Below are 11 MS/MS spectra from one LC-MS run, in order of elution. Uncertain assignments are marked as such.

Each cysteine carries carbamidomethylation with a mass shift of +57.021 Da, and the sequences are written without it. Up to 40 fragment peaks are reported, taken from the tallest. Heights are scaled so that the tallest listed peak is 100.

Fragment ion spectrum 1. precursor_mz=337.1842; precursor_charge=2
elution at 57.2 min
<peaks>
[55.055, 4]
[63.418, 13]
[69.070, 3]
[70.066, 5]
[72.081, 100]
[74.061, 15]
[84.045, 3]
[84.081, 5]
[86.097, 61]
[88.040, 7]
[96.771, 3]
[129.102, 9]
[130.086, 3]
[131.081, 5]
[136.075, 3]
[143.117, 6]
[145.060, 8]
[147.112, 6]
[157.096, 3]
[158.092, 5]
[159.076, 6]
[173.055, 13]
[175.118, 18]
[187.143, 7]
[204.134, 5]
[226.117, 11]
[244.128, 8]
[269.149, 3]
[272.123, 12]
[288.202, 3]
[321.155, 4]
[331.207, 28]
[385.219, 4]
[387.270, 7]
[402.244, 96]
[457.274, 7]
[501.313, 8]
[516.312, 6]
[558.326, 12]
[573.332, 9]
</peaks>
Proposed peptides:
1. DGVAGVR | 0.98
PTMs: none
Formula: C27H48N10O10
Error: -2.4 ppm
Matched intensity: 60%
Annotated peaks: 72.081 -> imm V, 88.040 -> a1, 129.102 -> internal GV-CO, 145.060 -> a2, 157.096 -> internal GV, 158.092 -> y1-NH3, 173.055 -> b2, 175.118 -> y1, 244.128 -> a3, 272.123 -> b3, 331.207 -> y3, 385.219 -> y4-NH3, 402.244 -> y4, 501.313 -> y5

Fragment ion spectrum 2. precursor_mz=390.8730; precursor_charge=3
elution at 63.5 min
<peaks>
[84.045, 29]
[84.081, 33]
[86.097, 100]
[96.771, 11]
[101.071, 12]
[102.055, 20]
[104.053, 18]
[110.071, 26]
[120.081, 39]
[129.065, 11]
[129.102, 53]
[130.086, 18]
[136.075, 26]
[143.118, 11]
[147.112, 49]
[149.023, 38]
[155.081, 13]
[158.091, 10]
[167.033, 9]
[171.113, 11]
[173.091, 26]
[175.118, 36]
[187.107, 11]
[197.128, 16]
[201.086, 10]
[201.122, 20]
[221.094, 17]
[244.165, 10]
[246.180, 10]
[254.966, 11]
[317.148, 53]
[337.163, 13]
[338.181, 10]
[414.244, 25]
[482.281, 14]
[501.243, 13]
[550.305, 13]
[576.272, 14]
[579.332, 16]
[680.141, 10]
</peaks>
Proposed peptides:
1. QLAM(+15.99)QTGLHR | 0.60
Annotated peaks: 84.045 -> imm Q-NH3, 86.097 -> imm L/I, 101.071 -> a1, 104.053 -> imm M, 110.071 -> imm H, 158.091 -> y1-NH3, 175.118 -> y1, 482.281 -> y4

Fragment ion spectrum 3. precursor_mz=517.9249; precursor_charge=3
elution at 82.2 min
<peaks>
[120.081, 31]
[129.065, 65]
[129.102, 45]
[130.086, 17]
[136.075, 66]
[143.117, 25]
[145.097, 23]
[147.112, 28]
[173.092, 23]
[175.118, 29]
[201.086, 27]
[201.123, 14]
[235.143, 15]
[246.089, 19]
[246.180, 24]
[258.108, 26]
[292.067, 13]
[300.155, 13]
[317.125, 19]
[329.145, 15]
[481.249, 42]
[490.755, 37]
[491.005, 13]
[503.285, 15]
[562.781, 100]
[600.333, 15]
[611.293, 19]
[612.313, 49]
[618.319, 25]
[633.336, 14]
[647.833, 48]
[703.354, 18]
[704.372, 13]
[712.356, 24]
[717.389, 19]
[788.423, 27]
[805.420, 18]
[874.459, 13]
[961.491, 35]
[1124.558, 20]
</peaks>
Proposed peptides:
1. GAEAVYSDAGKQEVK | 0.99
PTMs: none
Formula: C66H106N18O25
Error: -3.1 ppm
Matched intensity: 65%
Annotated peaks: 129.065 -> b2, 129.102 -> y1-H2O, 130.086 -> y1-NH3, 136.075 -> imm Y, 147.112 -> y1, 173.092 -> internal AE-CO, 201.086 -> internal AE, 246.180 -> y2, 258.108 -> b3, 300.155 -> internal EAV, 329.145 -> b4, 481.249 -> y9++, 503.285 -> y4, 562.781 -> y10++, 612.313 -> y11++, 647.833 -> y12++, 703.354 -> y13-H2O++, 712.356 -> y13++, 874.459 -> y8, 961.491 -> y9, 1124.558 -> y10

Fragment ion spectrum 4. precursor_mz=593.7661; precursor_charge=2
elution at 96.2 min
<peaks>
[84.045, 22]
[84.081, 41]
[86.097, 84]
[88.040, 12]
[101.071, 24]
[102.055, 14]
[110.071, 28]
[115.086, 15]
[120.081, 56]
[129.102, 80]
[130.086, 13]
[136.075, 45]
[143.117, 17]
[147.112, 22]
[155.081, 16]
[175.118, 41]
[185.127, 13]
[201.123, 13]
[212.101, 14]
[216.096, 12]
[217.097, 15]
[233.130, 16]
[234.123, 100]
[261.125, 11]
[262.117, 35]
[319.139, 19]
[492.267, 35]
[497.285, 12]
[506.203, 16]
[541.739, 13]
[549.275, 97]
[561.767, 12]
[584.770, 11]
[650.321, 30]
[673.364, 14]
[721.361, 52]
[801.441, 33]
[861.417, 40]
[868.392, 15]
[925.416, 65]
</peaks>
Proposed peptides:
1. NFGM(+15.99)ATPGGYR | 0.99
PTMs: oxidation on M4
Formula: C51H75N15O16S
Error: -5.1 ppm
Matched intensity: 52%
Annotated peaks: 120.081 -> imm F, 136.075 -> imm Y, 155.081 -> internal PG, 175.118 -> y1, 212.101 -> internal PGG, 234.123 -> a2, 262.117 -> b2, 319.139 -> b3, 549.275 -> y5, 561.767 -> precursor-CH4SO++, 650.321 -> y6, 721.361 -> y7, 861.417 -> y9-CH4SO, 868.392 -> y8, 925.416 -> y9

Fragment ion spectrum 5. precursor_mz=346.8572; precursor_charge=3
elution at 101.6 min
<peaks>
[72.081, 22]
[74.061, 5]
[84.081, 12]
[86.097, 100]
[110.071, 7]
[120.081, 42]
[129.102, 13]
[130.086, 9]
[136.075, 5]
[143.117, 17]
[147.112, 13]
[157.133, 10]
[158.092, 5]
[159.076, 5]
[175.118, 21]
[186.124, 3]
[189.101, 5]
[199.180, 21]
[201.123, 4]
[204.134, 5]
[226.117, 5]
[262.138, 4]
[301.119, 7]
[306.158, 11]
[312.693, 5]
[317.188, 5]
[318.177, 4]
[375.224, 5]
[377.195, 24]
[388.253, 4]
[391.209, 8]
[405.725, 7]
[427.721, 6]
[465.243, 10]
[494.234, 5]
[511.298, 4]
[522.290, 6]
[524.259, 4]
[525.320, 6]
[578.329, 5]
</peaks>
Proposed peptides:
1. ALDDLHNLK | 0.99
PTMs: none
Formula: C45H75N13O15
Error: -0.8 ppm
Matched intensity: 40%
Annotated peaks: 74.061 -> y1++, 84.081 -> imm K-NH3, 86.097 -> imm L/I, 110.071 -> imm H, 129.102 -> y1-H2O, 130.086 -> y1-NH3, 147.112 -> y1, 157.133 -> a2, 312.693 -> y5++, 427.721 -> y7++, 511.298 -> y4

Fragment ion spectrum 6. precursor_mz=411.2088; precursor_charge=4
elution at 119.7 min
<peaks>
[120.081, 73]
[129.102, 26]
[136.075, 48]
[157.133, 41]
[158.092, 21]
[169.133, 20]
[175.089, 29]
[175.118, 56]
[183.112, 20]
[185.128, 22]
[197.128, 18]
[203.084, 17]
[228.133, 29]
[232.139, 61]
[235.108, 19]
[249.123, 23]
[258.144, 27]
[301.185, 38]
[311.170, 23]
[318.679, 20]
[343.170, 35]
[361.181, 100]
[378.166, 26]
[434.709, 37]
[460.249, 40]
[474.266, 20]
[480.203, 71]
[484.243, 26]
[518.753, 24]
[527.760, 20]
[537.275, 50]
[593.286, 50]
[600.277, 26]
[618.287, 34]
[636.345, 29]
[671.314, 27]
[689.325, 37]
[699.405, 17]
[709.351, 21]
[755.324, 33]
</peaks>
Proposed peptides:
1. YSHVMHIVSQVEGR | 0.99
PTMs: none
Formula: C71H112N22O21S
Error: -2.0 ppm
Matched intensity: 39%
Annotated peaks: 136.075 -> imm Y, 158.092 -> y1-NH3, 175.118 -> y1, 232.139 -> y2, 343.170 -> y3-H2O, 361.181 -> y3, 378.166 -> b6++, 434.709 -> b7++, 460.249 -> y4, 484.243 -> b8++, 518.753 -> b9-H2O++, 527.760 -> b9++, 755.324 -> b6

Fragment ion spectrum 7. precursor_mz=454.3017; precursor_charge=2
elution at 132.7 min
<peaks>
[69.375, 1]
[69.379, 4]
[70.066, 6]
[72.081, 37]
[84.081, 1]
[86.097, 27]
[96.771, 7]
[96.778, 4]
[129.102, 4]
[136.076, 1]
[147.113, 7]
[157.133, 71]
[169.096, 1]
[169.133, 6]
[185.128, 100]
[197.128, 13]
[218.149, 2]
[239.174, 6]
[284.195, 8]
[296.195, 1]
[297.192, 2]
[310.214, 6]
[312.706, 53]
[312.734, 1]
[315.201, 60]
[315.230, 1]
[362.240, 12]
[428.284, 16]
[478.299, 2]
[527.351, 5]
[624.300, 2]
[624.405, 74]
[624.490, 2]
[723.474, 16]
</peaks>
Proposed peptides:
1. AIVPVLPAK | 0.99
PTMs: none
Formula: C44H78N10O10
Error: -1.5 ppm
Matched intensity: 95%
Annotated peaks: 70.066 -> imm P, 72.081 -> imm V, 84.081 -> imm K-NH3, 86.097 -> imm L/I, 129.102 -> y1-H2O, 147.113 -> y1, 157.133 -> a2, 169.096 -> internal PA, 169.133 -> internal VP-CO, 185.128 -> b2, 197.128 -> internal VP, 218.149 -> y2, 284.195 -> b3, 296.195 -> internal VPV, 297.192 -> y3-H2O, 310.214 -> internal IVP, 312.706 -> y6++, 315.201 -> y3, 362.240 -> y7++, 428.284 -> y4, 478.299 -> internal PVLPA, 527.351 -> y5, 624.405 -> y6, 723.474 -> y7

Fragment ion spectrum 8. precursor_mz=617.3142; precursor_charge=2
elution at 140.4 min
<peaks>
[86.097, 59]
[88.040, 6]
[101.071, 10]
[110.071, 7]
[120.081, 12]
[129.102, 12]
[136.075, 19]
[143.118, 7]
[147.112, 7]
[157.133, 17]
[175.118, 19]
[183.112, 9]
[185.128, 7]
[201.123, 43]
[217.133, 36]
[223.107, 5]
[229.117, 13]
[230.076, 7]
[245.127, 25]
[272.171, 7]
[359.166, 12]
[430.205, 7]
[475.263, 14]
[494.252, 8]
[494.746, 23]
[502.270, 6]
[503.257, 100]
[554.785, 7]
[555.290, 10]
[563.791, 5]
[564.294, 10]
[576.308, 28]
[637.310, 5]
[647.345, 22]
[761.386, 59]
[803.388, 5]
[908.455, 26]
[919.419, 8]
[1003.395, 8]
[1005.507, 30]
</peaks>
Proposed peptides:
1. DLPFNATSVNR | 0.99
PTMs: none
Formula: C53H84N16O18
Error: -0.9 ppm
Matched intensity: 74%
Annotated peaks: 86.097 -> imm L/I, 88.040 -> a1, 120.081 -> imm F, 175.118 -> y1, 201.123 -> a2, 217.133 -> internal PF-CO, 229.117 -> b2, 245.127 -> internal PF, 430.205 -> internal PFNA, 475.263 -> y4, 494.252 -> y9-H2O++, 494.746 -> y9-NH3++, 503.257 -> y9++, 576.308 -> y5, 647.345 -> y6, 761.386 -> y7, 908.455 -> y8, 1005.507 -> y9

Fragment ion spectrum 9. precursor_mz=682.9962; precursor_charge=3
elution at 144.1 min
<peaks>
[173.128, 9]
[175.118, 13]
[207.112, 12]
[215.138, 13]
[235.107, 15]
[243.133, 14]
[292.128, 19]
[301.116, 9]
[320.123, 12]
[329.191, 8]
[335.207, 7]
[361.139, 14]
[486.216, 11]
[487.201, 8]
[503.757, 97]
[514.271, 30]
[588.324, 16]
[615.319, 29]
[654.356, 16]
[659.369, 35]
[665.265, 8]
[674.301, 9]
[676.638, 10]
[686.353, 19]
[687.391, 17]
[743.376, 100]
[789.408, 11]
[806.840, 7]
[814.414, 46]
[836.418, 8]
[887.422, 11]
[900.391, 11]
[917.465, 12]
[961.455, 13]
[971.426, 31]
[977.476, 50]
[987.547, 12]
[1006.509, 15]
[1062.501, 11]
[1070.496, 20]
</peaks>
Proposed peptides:
1. IEDELGDQAVYAGATGQGPR | 0.99
PTMs: none
Formula: C86H135N25O33
Error: +0.7 ppm
Matched intensity: 54%
Annotated peaks: 175.118 -> y1, 207.112 -> internal YA-CO, 215.138 -> a2, 235.107 -> internal YA, 243.133 -> b2, 292.128 -> internal YAG, 329.191 -> y3, 487.201 -> b4, 514.271 -> y5, 615.319 -> y6, 686.353 -> y7, 743.376 -> y8, 814.414 -> y9, 900.391 -> b8, 971.426 -> b9, 977.476 -> y10, 1070.496 -> b10

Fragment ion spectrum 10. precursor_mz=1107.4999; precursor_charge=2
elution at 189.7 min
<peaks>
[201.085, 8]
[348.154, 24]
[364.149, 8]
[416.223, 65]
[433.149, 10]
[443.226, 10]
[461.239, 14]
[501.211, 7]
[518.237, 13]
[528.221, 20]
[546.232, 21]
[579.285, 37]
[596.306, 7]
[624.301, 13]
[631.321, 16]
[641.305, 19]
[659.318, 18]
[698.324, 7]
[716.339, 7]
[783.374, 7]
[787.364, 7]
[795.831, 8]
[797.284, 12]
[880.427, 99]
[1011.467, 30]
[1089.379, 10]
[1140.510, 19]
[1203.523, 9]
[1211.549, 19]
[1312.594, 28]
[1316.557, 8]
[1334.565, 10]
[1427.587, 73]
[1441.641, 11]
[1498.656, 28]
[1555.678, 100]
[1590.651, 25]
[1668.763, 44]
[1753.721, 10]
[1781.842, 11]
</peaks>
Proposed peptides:
1. GSGCALLGGETAEMPGFYPSGR | 0.99
PTMs: only the fixed ones
Formula: C94H144N26O32S2
Error: -1.3 ppm
Matched intensity: 77%
Annotated peaks: 201.085 -> internal AE, 348.154 -> internal YPS, 416.223 -> y4, 433.149 -> b5, 518.237 -> a6, 528.221 -> b6-H2O, 546.232 -> b6, 579.285 -> y5, 631.321 -> a7, 641.305 -> b7-H2O, 659.318 -> b7, 698.324 -> b8-H2O, 716.339 -> b8, 783.374 -> y7, 880.427 -> y8, 1011.467 -> y9, 1140.510 -> y10, 1203.523 -> b13, 1211.549 -> y11, 1312.594 -> y12, 1316.557 -> b14-H2O, 1334.565 -> b14, 1441.641 -> y13, 1498.656 -> y14, 1555.678 -> y15, 1668.763 -> y16, 1781.842 -> y17

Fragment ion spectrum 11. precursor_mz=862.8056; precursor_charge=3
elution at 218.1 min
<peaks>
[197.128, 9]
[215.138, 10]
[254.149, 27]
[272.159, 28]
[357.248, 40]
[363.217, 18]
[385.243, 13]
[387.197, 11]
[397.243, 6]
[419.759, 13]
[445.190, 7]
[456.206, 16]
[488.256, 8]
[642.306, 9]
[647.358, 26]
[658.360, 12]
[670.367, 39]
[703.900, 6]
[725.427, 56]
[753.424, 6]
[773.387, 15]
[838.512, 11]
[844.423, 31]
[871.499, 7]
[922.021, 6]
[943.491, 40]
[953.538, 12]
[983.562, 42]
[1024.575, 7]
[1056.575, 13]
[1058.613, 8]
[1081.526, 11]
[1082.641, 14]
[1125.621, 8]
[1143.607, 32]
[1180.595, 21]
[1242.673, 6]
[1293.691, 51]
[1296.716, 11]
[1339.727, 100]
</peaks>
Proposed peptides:
1. ISEDLWTHVVLPATADLPLKPDR | 0.90
PTMs: none
Formula: C118H188N30O35
Error: +3.7 ppm
Matched intensity: 32%
Annotated peaks: 363.217 -> y6++, 387.197 -> y3, 419.759 -> y7++, 445.190 -> b4, 456.206 -> internal PATAD, 703.900 -> y13++, 725.427 -> y6, 838.512 -> y7, 871.499 -> y16++, 922.021 -> y17++, 953.538 -> y8, 1024.575 -> y9, 1081.526 -> b9, 1125.621 -> y10, 1180.595 -> b10, 1293.691 -> precursor++

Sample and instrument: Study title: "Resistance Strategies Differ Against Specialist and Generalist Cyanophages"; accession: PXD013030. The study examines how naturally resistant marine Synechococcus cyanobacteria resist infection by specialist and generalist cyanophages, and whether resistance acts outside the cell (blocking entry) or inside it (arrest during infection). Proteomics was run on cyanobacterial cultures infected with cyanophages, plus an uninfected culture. Sample conditions: organism: Synechococcus; treatment: cyanophage infection. Protein digestion was performed with trypsin. These are HCD spectra acquired on Q Exactive.